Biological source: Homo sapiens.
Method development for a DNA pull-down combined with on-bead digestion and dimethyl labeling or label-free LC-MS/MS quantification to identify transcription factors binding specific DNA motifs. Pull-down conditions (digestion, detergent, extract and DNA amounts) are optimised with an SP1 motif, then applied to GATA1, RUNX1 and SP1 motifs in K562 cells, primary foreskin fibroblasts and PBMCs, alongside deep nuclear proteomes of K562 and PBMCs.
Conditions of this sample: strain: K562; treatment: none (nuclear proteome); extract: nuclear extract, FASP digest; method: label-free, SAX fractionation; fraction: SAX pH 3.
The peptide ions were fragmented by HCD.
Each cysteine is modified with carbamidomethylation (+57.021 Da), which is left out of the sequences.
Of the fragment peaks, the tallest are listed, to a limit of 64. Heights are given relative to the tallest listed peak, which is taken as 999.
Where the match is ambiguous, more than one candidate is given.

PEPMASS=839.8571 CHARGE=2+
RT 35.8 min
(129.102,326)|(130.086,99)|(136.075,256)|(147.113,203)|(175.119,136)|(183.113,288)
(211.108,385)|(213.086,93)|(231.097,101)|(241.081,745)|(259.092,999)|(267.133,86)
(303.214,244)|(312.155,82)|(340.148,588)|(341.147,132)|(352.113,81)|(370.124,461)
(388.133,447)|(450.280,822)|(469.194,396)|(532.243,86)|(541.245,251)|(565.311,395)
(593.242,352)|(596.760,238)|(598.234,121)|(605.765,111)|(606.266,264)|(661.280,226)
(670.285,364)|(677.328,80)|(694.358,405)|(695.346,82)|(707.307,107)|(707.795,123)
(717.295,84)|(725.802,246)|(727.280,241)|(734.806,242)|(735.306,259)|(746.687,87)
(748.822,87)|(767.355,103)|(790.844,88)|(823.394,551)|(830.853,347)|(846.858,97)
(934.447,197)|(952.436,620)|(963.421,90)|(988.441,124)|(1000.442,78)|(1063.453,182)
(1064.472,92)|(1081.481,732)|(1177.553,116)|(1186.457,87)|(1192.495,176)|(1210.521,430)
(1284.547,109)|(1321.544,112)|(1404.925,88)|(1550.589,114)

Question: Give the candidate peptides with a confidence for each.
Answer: [Gln->pyro-Glu]-QVEEEEEEEDFRK
Match confidence: firm

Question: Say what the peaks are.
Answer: 129.102 -> y1-H2O | 130.086 -> y1-NH3 | 147.113 -> y1 | 183.113 -> a2 | 211.108 -> b2 | 231.097 -> EE-CO internal | 241.081 -> EE-H2O internal | 259.092 -> EE internal | 303.214 -> y2 | 312.155 -> a3 | 340.148 -> b3 | 370.124 -> EEE-H2O internal | 388.133 -> EEE internal | 450.280 -> y3 | 469.194 -> b4 | 532.243 -> y8-H2O^2 | 541.245 -> y8^2 | 565.311 -> y4 | 596.760 -> y9-H2O^2 | 598.234 -> b5 | 605.765 -> y9^2 | 661.280 -> y10-H2O^2 | 670.285 -> y10^2 | 677.328 -> y5-NH3 | 694.358 -> y5 | 725.802 -> y11-H2O^2 | 727.280 -> b6 | 734.806 -> y11^2 | 735.306 -> y11^2 M+1 | 823.394 -> y6 | 830.853 -> p-H2O^2 | 952.436 -> y7 | 1081.481 -> y8 | 1210.521 -> y9 | 1321.544 -> y10-H2O

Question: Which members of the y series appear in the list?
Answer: y1, y2, y3, y4, y5, y6, y7, y8, y9, y10 and y11.